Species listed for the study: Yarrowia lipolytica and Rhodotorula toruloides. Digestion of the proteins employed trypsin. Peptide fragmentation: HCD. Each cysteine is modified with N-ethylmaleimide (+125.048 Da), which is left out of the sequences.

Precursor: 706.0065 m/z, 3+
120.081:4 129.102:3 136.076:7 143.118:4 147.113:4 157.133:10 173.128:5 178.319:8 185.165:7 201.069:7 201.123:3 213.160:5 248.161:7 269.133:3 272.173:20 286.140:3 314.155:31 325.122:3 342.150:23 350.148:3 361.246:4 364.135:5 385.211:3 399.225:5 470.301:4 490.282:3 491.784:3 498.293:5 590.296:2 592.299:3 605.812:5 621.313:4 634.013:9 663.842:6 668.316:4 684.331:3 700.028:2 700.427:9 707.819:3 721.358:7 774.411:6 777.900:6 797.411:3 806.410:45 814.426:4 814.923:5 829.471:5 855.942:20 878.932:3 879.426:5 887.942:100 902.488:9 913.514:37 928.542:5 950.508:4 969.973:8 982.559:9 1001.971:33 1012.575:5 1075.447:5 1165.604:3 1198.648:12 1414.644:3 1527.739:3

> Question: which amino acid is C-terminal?
Lysine, i.e. K.

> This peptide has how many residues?
17 amino acid residues.

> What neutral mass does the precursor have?
Mass (neutral) 2114.998 Da, computed as (m/z − 1.00728) × 3.

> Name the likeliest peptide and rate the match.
{"LCYGLDM(ox)NHVEPIEITK": "99%"}

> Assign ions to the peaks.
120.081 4 none
129.102 3 y1-H2O
136.076 7 imm(Y)
143.118 4 none
147.113 4 y1
157.133 10 none
173.128 5 none
178.319 8 none
185.165 7 none
201.069 7 none
201.123 3 none
213.160 5 none
248.161 7 y2
269.133 3 none
272.173 20 none
286.140 3 int GLD
314.155 31 a2
325.122 3 none
342.150 23 b2
350.148 3 none
361.246 4 y3
364.135 5 none
385.211 3 none
399.225 5 none
470.301 4 none
490.282 3 none
491.784 3 none
498.293 5 none
590.296 2 none
592.299 3 y15 3+
605.812 5 none
621.313 4 none
634.013 9 none
663.842 6 y11 2+
668.316 4 y16 3+
684.331 3 none
700.028 2 none
700.427 9 y6
707.819 3 none
721.358 7 y12 2+
774.411 6 y14-CH4SO 2+
777.900 6 y13 2+
797.411 3 y14-H2O 2+
806.410 45 y14 2+
814.426 4 none
814.923 5 none
829.471 5 y7
855.942 20 y15-CH4SO 2+
878.932 3 y15-H2O 2+
879.426 5 y15-NH3 2+
887.942 100 y15 2+
902.488 9 none
913.514 37 none
928.542 5 y8
950.508 4 none
969.973 8 y16-CH4SO 2+
982.559 9 none
1001.971 33 y16 2+
1012.575 5 none
1075.447 5 none
1165.604 3 none
1198.648 12 none
1414.644 3 none
1527.739 3 none